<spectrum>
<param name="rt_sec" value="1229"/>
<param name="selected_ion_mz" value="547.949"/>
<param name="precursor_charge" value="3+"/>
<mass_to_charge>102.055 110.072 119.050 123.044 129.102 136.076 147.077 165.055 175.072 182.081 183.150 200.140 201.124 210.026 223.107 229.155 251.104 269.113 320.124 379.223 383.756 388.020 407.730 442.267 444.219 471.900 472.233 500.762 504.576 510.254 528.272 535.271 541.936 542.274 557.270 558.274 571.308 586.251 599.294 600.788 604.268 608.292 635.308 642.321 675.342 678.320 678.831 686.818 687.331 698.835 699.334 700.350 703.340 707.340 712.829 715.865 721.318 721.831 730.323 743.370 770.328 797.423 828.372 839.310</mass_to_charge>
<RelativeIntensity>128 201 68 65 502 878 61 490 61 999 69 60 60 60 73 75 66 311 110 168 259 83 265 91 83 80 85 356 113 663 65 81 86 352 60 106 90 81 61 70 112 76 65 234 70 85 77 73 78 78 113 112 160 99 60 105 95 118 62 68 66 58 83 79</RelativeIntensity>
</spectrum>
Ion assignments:
| m/z | ion |
|---|---|
| 102.055 | imm E |
| 229.155 | y2 |
| 407.730 | y7++ |
| 500.762 | y9++ |
| 541.936 | precursor-H2O+++ |
| 542.274 | precursor-NH3+++ |
| 558.274 | y10++ |
| 642.321 | b5 |
| 698.835 | b12-NH3++ |
| 699.334 | b6 |
| 707.340 | b12++ |
| 743.370 | y13++ |
| 797.423 | y7-NH3 |
| 828.372 | b7 |
Best match: RQIEN[+0.9840]GESGRERPL
Confidence: 85%
Other possibilities: none close
Mods: deamidation on N5
Elemental formula: C66H112N24O25
Calculated monoisotopic mass: 1640.8230 Da
Species: Homo sapiens
Neutral mass: 1640.825 Da
Order not fixed by the main ion series: Q2-E4, S8-R12, P13-L14

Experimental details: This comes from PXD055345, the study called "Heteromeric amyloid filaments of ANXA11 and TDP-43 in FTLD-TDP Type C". Derived from Homo sapiens. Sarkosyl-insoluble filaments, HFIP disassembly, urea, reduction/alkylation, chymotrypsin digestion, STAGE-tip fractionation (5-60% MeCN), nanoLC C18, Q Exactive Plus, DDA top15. For digestion, chymotrypsin was used. The fragmentation method was HCD, and the measurements were made on Q Exactive Plus.